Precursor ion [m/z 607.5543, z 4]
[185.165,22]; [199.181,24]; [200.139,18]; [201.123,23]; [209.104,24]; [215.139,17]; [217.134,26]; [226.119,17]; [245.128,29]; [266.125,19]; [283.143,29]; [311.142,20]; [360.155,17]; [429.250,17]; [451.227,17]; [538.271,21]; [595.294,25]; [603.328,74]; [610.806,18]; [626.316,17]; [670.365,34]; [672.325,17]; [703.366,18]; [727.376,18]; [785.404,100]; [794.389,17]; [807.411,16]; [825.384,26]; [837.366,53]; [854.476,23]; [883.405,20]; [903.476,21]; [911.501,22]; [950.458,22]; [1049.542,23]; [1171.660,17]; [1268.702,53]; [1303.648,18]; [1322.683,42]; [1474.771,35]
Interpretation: AHFSISNSAEDPFIAIH(+57.02)ADSKL, 0.25; or AHFSISNSAEDPFIAIHADSK(+57.02)L, 0.05
Fragment assignments (top candidate):
* 209.104 = b2
* 538.271 = b5-H2O
* 727.376 = y6
* 794.389 = b15++
* 911.501 = y8
* 1171.660 = y10
* 1268.702 = y11

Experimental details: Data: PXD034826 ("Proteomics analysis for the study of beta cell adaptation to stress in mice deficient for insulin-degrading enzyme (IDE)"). The sample originates from Mus musculus. Sample conditions: strain: NOD; material: pancreatic islets. Peptides were produced with trypsin as the protease. Acquired on timsTOF. Charge deconvolution was applied to those fragments whose charge was readable.